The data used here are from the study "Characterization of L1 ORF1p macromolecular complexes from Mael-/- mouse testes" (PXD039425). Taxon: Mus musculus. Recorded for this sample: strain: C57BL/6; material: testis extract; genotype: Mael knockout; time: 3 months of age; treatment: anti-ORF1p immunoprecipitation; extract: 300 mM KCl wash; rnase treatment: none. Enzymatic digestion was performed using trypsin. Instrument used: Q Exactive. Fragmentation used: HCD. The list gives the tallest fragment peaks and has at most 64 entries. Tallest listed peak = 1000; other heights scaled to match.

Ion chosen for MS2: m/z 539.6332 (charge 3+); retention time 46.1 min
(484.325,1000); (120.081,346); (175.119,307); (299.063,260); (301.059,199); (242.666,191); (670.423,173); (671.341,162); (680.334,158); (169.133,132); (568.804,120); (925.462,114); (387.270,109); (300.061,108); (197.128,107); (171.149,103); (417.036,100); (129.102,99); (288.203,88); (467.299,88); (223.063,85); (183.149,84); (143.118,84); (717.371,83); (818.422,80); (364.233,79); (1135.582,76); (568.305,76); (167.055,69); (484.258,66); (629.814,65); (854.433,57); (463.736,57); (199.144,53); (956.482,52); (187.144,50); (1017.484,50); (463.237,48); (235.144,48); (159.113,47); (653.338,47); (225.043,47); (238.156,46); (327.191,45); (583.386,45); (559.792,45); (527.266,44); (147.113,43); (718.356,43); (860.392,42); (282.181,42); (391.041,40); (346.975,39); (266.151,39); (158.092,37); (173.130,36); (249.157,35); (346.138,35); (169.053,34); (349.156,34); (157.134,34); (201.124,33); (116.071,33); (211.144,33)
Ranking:
#1 LLHSGYFESVPVLR, 99%
PTMs: none
Formula: C76H117N19O20
Theoretical neutral mass: 1615.8722 Da
Error: +3.4 ppm
Bond coverage: 9 of 13
Source protein: Caprin-2 (Caprin2, Q05A80)
Observed mass: 1615.878 Da
Order not fixed by the main ion series: L1-H3, S4-Y6
Peak annotations:
(484.325,1000) <y4>; (120.081,346) <immonium F>; (175.119,307) <y1>; (299.063,260) <none>; (301.059,199) <none>; (242.666,191) <y4^2+>; (670.423,173) <y6>; (671.341,162) <b6>; (680.334,158) <none>; (169.133,132) <int VP-28>; (568.804,120) <none>; (925.462,114) <none>; (387.270,109) <y3>; (300.061,108) <none>; (197.128,107) <int VP>; (171.149,103) <none>; (417.036,100) <none>; (129.102,99) <none>; (288.203,88) <y2>; (467.299,88) <y4-17>; (223.063,85) <none>; (183.149,84) <none>; (143.118,84) <none>; (717.371,83) <none>; (818.422,80) <b7>; (364.233,79) <b3>; (1135.582,76) <none>; (568.305,76) <none>; (167.055,69) <none>; (484.258,66) <none>; (629.814,65) <none>; (854.433,57) <none>; (463.736,57) <none>; (199.144,53) <none>; (956.482,52) <none>; (187.144,50) <none>; (1017.484,50) <none>; (463.237,48) <none>; (235.144,48) <none>; (159.113,47) <none>; (653.338,47) <b6-18>; (225.043,47) <none>; (238.156,46) <none>; (327.191,45) <none>; (583.386,45) <y5>; (559.792,45) <none>; (527.266,44) <none>; (147.113,43) <none>; (718.356,43) <none>; (860.392,42) <none>; (282.181,42) <none>; (391.041,40) <none>; (346.975,39) <none>; (266.151,39) <none>; (158.092,37) <y1-17>; (173.130,36) <none>; (249.157,35) <none>; (346.138,35) <none>; (169.053,34) <none>; (349.156,34) <none>; (157.134,34) <none>; (201.124,33) <none>; (116.071,33) <none>; (211.144,33) <none>